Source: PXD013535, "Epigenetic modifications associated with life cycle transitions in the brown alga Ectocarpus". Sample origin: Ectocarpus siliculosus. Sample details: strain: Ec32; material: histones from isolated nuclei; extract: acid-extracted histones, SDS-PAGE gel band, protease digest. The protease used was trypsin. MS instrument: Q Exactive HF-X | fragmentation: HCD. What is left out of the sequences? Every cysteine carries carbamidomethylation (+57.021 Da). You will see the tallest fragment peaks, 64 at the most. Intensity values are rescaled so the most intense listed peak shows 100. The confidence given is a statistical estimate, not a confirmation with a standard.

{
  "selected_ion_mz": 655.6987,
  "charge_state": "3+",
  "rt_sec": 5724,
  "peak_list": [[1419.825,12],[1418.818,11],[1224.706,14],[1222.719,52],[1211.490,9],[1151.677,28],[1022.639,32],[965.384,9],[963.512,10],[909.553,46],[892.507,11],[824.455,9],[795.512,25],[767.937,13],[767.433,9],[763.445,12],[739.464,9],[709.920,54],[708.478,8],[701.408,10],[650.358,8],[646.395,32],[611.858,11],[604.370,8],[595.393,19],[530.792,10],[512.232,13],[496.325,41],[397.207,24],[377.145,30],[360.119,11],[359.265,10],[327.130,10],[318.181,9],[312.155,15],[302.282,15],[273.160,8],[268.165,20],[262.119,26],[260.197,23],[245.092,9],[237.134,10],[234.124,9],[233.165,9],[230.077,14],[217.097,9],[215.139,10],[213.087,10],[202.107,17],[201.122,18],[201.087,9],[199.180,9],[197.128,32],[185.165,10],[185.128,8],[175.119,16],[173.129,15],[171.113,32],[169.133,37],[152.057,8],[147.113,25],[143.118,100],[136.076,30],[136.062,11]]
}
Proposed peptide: GLFNDPVAEINSLVHVIK [99%]
Modified residues: none
Elemental formula: C90H145N23O26
Monoisotopic mass: 1964.0731 Da
Precursor mass error: +0.6 ppm
Share of listed intensity explained: 71%
Cleavages seen: 15 of 17
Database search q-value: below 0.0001
Source protein: Soluble NSF Attachment Protein (SNAP) Receptor (SNARE) (SNR19, D8LIS8)
Location: 83-100
Protein's organism: Ectocarpus siliculosus
Observed mass: 1964.074 Da
Peak assignments:
147.113 → y1 +K
260.197 → y2 +I
359.265 → y3 +V
496.325 → y4 +H
595.393 → y5 +V
708.478 → y6 +L
795.512 → y7 +S
909.553 → y8 +N
1022.639 → y9 +I
1151.677 → y10 +E
1222.719 → y11 +A
611.858 → y11^2
709.920 → y13^2 +PV
767.433 → y14^2 +D
824.455 → y15^2 +N
171.113 → b2 +GL
318.181 → b3 +F
701.408 → y13-17^2
143.118 → a2
169.133 → internal-PV-28
173.129 → internal-SL-28
197.128 → internal-PV
201.087 → internal-AE
201.122 → internal-SL
213.087 → internal-DP
230.077 → internal-ND
234.124 → internal-FN-28
237.134 → internal-VH
262.119 → internal-FN
268.165 → internal-PVA
312.155 → internal-DPV
327.130 → internal-NDP
377.145 → internal-FND
397.207 → internal-PVAE
767.937 → y14^2 isotope